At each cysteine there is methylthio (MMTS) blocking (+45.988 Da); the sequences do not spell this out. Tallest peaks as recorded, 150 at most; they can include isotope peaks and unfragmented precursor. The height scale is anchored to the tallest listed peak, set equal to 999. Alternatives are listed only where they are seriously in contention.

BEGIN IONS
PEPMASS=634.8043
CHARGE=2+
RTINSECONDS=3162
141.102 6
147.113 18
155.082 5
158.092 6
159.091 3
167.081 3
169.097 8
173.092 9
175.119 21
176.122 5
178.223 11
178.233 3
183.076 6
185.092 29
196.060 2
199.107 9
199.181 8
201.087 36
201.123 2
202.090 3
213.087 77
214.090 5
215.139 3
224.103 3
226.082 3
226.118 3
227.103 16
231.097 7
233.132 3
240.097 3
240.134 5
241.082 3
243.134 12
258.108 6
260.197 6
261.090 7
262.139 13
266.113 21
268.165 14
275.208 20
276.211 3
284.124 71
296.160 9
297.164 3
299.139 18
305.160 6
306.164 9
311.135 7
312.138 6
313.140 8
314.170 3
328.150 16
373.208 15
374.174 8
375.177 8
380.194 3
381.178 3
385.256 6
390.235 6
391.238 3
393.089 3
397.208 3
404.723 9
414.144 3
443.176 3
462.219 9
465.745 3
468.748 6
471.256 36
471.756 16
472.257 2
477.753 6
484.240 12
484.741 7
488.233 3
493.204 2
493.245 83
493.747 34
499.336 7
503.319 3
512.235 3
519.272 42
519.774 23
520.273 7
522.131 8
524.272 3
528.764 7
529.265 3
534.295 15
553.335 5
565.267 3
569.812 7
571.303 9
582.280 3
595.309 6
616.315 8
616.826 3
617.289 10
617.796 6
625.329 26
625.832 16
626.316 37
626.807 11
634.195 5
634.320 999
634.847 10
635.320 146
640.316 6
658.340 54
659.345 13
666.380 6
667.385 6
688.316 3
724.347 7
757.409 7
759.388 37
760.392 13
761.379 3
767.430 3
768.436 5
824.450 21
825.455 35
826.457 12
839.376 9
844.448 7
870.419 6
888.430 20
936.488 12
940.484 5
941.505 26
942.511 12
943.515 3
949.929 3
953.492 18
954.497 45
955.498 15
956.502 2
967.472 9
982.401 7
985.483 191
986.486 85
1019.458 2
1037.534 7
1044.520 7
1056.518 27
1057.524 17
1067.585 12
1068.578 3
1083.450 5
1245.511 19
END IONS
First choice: DPAPETPVAEDK
ID confidence: confident, 99%
Modified residues: none; Precursor mass error: +0.7 ppm; Intensity explained: 33%; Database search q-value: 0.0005; Order taken from the database: D1-P2, P7-V8, A9-E10
Peak labels:
ion	m/z
y1	147.113
y2	262.139
y4	462.219
y6	658.340
y7	759.388
y7++	380.194
y8	888.430
y9	985.483
y9++	493.245
y10	1056.518
y10++	528.764
b2	213.087
b3	284.124
b4	381.178
y8-H2O	870.419
y9-H2O	967.472
y9-H2O++	484.240
b3-H2O	266.113
a2	185.092
int. PA-CO	141.102
int. PA	169.097
int. AE-CO	173.092
int. AE-H2O	183.076
int. TP	199.107
int. AE	201.087
int. PE	227.103
int. ET	231.097
int. PVA	268.165
int. PET	328.150
int. PVAE	397.208
int. PVAED	512.235
int. PETPV	524.272
int. PETPVA	595.309
int. AE 13C	202.090
b2 13C	214.090
y9-H2O++ 13C	484.741
y9++ 13C	493.747
y10++ 13C	529.265
y6 13C	659.345
y7 13C	760.392
y9 13C	986.486
y10 13C	1057.524
Likely also present: ILEHM(ox)PVSNQKPDTDEAEDPEK/4 at m/z 635.30, with y3 373.208, y4 488.233, b5 640.316, y6 688.316, y11 1245.511

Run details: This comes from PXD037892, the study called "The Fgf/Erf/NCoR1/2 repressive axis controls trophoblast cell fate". Species sampled: Mus musculus. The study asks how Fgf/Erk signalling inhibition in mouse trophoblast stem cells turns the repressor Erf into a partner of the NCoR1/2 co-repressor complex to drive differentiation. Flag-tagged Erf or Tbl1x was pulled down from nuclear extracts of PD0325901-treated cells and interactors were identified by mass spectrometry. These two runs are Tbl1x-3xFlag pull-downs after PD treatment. The sample was digested using trypsin. How were the ions fragmented? By HCD.